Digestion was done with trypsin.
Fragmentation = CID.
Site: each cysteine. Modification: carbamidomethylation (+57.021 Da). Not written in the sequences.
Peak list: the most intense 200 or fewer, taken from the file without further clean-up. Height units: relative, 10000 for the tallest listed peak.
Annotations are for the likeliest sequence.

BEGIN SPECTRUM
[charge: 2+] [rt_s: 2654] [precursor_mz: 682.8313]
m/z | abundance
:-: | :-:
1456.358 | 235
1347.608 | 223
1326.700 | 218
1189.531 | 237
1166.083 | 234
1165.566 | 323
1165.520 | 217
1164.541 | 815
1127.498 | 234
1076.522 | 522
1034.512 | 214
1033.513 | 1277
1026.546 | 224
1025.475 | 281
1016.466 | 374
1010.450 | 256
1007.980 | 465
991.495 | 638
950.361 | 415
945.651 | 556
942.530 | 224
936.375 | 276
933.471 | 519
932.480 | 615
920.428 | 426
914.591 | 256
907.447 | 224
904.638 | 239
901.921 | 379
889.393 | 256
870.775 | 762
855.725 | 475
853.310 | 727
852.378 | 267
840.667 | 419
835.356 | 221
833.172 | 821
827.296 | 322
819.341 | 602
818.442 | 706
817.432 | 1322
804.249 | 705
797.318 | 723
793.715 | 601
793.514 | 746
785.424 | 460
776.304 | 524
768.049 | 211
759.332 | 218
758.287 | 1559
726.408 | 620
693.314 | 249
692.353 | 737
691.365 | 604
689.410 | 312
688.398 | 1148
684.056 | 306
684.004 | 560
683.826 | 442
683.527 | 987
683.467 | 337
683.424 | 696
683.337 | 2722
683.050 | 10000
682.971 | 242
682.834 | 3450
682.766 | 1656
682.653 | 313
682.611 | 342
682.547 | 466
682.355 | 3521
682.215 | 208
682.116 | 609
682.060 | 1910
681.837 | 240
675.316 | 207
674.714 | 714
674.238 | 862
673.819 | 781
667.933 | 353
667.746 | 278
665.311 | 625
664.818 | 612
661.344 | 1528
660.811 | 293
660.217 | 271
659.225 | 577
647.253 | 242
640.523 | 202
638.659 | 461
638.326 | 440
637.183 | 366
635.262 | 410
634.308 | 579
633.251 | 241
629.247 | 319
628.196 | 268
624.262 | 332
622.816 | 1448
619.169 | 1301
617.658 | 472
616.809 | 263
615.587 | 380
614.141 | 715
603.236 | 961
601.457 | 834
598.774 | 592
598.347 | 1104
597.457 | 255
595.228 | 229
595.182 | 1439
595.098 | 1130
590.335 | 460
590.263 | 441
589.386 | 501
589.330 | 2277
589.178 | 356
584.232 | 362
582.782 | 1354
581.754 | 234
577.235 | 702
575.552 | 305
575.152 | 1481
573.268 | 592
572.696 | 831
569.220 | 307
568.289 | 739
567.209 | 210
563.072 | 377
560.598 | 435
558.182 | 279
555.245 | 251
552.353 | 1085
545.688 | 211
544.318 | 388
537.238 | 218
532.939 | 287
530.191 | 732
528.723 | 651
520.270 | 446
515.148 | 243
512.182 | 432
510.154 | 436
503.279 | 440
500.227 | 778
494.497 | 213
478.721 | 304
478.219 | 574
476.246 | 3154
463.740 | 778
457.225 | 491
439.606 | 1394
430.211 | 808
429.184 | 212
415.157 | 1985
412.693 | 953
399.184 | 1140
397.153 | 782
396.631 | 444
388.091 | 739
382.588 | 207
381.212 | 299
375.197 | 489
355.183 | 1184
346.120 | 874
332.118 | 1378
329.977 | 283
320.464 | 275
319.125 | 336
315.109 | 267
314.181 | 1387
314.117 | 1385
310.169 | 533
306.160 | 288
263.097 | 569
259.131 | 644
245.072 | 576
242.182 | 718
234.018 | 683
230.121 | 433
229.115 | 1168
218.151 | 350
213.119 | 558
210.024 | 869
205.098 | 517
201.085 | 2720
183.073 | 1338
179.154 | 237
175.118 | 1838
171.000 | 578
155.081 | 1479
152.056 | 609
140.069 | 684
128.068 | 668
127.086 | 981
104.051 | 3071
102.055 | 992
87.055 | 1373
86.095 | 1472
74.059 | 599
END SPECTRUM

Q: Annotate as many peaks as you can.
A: imm. T = 74.059; imm. L/I = 86.095; a(1) = 102.055; imm. M = 104.051; y(1) = 175.118; b(2)-H2O = 183.073; b(2) = 201.085; b(3)-H2O = 314.117; y(3) = 375.197; b(4)-H2O = 415.157; int DEVI = 457.225; y(4) = 476.246; b(5)-H2O = 530.191; y(10)²⁺ = 582.782; y(5) = 589.330; y(5) 13C = 590.335; b(6)-H2O = 659.225; parent-H2O²⁺ = 673.819; y(6) = 688.398; b(7)-H2O = 758.287; b(7) = 776.304; y(7) = 817.432; y(7) 13C = 818.442; b(8) = 889.393; y(8) = 932.480; y(9) = 1033.513; y(9) 13C = 1034.512; y(10) = 1164.541

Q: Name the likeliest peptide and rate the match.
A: EAMTDEVITAER 90%

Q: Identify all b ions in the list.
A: b2, b7 and b8.

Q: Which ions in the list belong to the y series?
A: y1, y3, y4, y5, y6, y7, y8, y9 and y10.

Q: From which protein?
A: Inosine-5'-monophosphate dehydrogenase (guaB, I3R435), residues 167 to 178.

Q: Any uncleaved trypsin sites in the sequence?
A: No missed cleavages.